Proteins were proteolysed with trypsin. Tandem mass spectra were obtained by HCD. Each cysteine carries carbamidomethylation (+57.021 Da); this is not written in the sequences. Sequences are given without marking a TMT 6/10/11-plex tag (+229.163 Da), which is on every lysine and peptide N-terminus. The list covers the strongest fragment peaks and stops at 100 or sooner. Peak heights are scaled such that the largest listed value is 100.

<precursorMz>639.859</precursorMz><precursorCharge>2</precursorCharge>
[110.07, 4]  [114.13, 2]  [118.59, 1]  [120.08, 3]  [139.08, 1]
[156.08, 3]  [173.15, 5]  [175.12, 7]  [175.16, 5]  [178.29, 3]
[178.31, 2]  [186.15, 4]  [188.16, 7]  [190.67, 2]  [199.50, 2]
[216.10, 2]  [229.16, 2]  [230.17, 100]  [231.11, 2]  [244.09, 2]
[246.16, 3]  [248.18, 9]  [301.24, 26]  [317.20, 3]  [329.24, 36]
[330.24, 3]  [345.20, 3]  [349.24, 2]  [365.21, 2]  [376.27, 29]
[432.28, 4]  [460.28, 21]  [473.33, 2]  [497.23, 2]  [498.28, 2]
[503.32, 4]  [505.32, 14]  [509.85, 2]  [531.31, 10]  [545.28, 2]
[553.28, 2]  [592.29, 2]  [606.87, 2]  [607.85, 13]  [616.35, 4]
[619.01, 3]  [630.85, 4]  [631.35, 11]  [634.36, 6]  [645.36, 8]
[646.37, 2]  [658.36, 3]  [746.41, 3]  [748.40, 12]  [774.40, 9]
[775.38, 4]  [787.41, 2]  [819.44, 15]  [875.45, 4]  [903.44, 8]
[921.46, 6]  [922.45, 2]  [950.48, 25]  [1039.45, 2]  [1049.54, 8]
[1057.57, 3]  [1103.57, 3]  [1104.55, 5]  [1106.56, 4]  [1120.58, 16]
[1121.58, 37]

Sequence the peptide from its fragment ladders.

The precursor ion at m/z 639.859 carries charge 2+, so its neutral mass is 1277.703 Da.

y ladder as read from the C-terminus, with water plus a proton (19.018) as the base:
y1 376.27: +357.25 = K(+229.16)
y2 505.32: +129.05 = E
y3 634.36: +129.04 = E
y4 748.40: +114.04 = N
y5 819.44: +71.04 = A
y6 950.48: +131.04 = M
From the last y ion up to MH+: 328.23 = V with the terminal +229.16

The b series is read from the N-terminus and starts from a proton (1.007):
b1 329.24: +328.23 = V with the terminal +229.16
b2 460.28: +131.04 = M
b3 531.31: +71.03 = A
b4 645.36: +114.05 = N
b5 774.40: +129.04 = E
b6 903.44: +129.04 = E
How far from the last b ion to MH+ minus water? 357.26 = K(+229.16)

The peptide matched here is VMANEEK; its mass is calculated as 1277.706 Da.

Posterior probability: 0.99
What each peak is:
m/z 376.27: y1+
m/z 505.32: y2+
m/z 634.36: y3+
m/z 748.40: y4+
m/z 819.44: y5+
m/z 950.48: y6+
m/z 329.24: b1+
m/z 460.28: b2+
m/z 531.31: b3+
m/z 645.36: b4+
m/z 774.40: b5+
m/z 903.44: b6+
m/z 616.35: y3-H2O+
m/z 301.24: a1+
m/z 432.28: a2+
m/z 503.32: a3+
m/z 746.41: a5+
m/z 875.45: a6+
m/z 630.85: parent-H2O++
m/z 631.35: parent-NH3++
m/z 216.10: internal-NE-CO
m/z 244.09: internal-NE
m/z 230.17: tag ion